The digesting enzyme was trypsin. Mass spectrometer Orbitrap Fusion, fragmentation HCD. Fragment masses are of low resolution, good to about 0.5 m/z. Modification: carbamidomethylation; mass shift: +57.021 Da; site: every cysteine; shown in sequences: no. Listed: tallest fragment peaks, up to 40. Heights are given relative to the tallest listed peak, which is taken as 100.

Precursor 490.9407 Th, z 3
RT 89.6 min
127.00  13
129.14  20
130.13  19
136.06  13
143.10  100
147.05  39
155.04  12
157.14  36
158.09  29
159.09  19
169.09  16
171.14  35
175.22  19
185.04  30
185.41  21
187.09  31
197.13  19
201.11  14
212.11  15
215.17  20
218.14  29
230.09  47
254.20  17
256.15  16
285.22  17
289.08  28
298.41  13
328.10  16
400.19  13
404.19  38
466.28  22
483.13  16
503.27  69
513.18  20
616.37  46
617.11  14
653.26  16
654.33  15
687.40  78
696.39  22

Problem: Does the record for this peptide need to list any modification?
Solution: No, there is none to report.

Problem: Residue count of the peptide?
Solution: 15 residues long.

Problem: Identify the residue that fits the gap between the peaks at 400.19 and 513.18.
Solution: The separation is 112.99, consistent with leucine or isoleucine (L/I) at residue mass 113.08.

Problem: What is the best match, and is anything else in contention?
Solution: AVDNLGTIALVDAAK
Estimated confidence: confident

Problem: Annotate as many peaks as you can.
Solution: [(129.14, "y1-18"), (143.10, "a2"), (147.05, "y1"), (171.14, "b2"), (201.11, "y2-17"), (218.14, "y2"), (289.08, "y3"), (400.19, "b4"), (404.19, "y4"), (503.27, "y5"), (513.18, "b5"), (616.37, "y6"), (687.40, "y7")]

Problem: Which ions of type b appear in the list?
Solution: b2, b4 and b5.

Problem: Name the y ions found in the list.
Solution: y1, y2, y3, y4, y5, y6 and y7.